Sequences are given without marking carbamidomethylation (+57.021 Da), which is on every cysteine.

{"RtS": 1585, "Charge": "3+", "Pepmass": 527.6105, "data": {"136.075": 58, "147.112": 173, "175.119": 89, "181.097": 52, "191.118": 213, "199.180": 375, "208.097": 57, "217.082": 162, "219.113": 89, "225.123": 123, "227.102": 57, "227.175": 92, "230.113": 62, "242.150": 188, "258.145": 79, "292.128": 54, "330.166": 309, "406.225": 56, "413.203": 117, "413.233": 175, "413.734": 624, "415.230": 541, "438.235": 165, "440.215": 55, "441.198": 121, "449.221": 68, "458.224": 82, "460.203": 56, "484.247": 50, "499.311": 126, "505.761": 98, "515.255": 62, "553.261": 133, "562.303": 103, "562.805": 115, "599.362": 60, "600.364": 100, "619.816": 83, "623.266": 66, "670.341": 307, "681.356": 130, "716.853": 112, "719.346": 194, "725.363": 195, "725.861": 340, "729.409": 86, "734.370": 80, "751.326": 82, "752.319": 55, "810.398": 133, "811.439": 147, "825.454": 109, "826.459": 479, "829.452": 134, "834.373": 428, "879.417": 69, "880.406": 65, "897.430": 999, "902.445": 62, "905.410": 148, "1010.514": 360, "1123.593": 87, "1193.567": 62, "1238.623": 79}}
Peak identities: 136.075 -> Imm-Y | 147.112 -> y1 | 199.180 -> int LI-CO | 217.082 -> int TD | 225.123 -> b2-NH3 | 227.175 -> int LI | 230.113 -> int QT | 242.150 -> b2 | 258.145 -> y2-NH3 | 292.128 -> int YQ | 330.166 -> int TDL | 438.235 -> y3 | 440.215 -> b4-H2O | 441.198 -> b4-NH3 | 449.221 -> y7 2+ | 458.224 -> b4 | 460.203 -> int SEKD | 505.761 -> y8 2+ | 553.261 -> y4 | 562.303 -> y9 2+ | 562.805 -> y9 2+ isotope | 619.816 -> y10 2+ | 670.341 -> y11 2+ | 681.356 -> y5 | 725.363 -> y12-H2O 2+ | 725.861 -> y12-NH3 2+ | 734.370 -> y12 2+ | 810.398 -> y6 | 879.417 -> y7-H2O | 880.406 -> y7-NH3 | 897.430 -> y7 | 1010.514 -> y8 | 1123.593 -> y9 | 1238.623 -> y10
Interpretation: IQTDLISEKDYQK
Reliability: 0.99
Runners-up: none in contention
PTMs: none | Elemental formula: C69H113N17O25 | Mass error: +0.2 ppm | Explained intensity: 55% | Bond coverage: 11 of 12 | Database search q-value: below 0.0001 | Species: Flavobacterium johnsoniae | Precursor neutral mass: 1579.810 Da | Residues whose order the peaks leave open: Y11-Q12
Likely interfering peptide: FADGFENPR, charge 2, m/z 526.74; its peaks: 175.119 -> y1 | 219.113 -> b2 | 515.255 -> y4 | 719.346 -> y6 | 834.373 -> y7 | 905.410 -> y8

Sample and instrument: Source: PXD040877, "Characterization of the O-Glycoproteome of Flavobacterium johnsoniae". Sample source (organism): Flavobacterium johnsoniae UW101. Experimental condition: strain: UW101; extract: SDS-PAGE gel bands, trypsin digest. The protease here was trypsin. MS/MS acquired on Orbitrap Fusion Lumos.